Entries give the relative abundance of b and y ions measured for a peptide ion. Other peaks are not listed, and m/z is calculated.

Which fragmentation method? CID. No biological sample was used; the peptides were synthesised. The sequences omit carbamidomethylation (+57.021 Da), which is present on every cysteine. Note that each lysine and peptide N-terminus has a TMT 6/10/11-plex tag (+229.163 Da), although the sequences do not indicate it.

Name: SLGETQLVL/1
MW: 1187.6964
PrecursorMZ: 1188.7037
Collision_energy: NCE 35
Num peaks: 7
430.286 3 b(2)
487.308 2 b(3)
616.350 11 b(4)
717.398 9 b(5)
845.457 36 b(6)
958.541 71 b(7)
1057.609 100 b(8)

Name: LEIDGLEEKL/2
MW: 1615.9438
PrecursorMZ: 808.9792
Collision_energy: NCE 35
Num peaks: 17
343.254 8 b(1)
472.297 26 b(2)
489.360 17 y(2)
585.381 9 b(3)
618.402 16 y(3)
700.408 99 b(4)
743.432 31 b(9)(2+)
747.445 10 y(4)
757.429 6 b(5)
860.529 4 y(5)
870.513 9 b(6)
917.551 100 y(6)
999.556 14 b(7)
1032.578 22 y(7)
1128.599 15 b(8)
1145.661 22 y(8)
1274.704 16 y(9)

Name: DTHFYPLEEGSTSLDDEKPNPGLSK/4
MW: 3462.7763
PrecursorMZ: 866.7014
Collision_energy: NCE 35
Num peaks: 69
292.156 1 b(3)(2+)
317.210 3 y(4)(2+)
345.197 4 b(1)
365.737 32 y(5)(2+)
376.276 4 y(1)
433.611 6 y(8)(3+)
446.245 5 b(2)
447.221 20 b(5)(2+)
463.308 18 y(2)
471.285 16 y(7)(2+)
495.748 7 b(6)(2+)
514.968 1 y(10)(3+)
552.290 12 b(7)(2+)
553.310 2 y(11)(3+)
576.392 4 y(3)
583.304 17 b(3)
591.005 2 y(12)(3+)
616.811 24 b(8)(2+)
620.016 2 y(13)(3+)
633.413 6 y(4)
649.913 23 y(8)(2+)
653.698 4 y(14)(3+)
681.332 37 b(9)(2+)
682.709 3 y(15)(3+)
701.716 10 y(16)(3+)
709.843 32 b(10)(2+)
714.435 18 y(9)(2+)
730.372 60 b(4)
744.730 16 y(17)(3+)
753.359 23 b(11)(2+)
771.948 28 y(10)(2+)
787.744 6 y(18)(3+)
803.883 18 b(12)(2+)
825.439 3 y(19)(3+)
829.462 100 y(11)(2+)
841.748 81 b(18)(3+)
844.509 6 y(6)
847.399 11 b(13)(2+)
857.790 39 y(20)(3+)
886.004 35 y(12)(2+)
893.435 82 b(5)
903.941 14 b(14)(2+)
912.144 32 y(21)(3+)
929.520 33 y(13)(2+)
941.562 49 y(7)
944.464 4 b(21)(3+)
961.454 15 b(15)(2+)
963.471 13 b(22)(3+)
980.044 30 y(14)(2+)
990.488 2 b(6)
1001.166 15 b(23)(3+)
1006.854 1 y(23)(3+)
1018.968 10 b(16)(2+)
1023.560 22 y(15)(2+)
1030.177 3 b(24)(3+)
1040.536 3 y(24)(3+)
1052.070 50 y(16)(2+)
1083.489 12 b(17)(2+)
1103.572 6 b(7)
1116.592 30 y(17)(2+)
1181.113 19 y(18)(2+)
1232.615 3 b(8)
1237.655 2 y(19)(2+)
1262.118 17 b(18)(2+)
1286.181 23 y(20)(2+)
1361.657 3 b(9)
1367.713 3 y(21)(2+)
1444.703 1 b(22)(2+)
1505.711 1 b(11)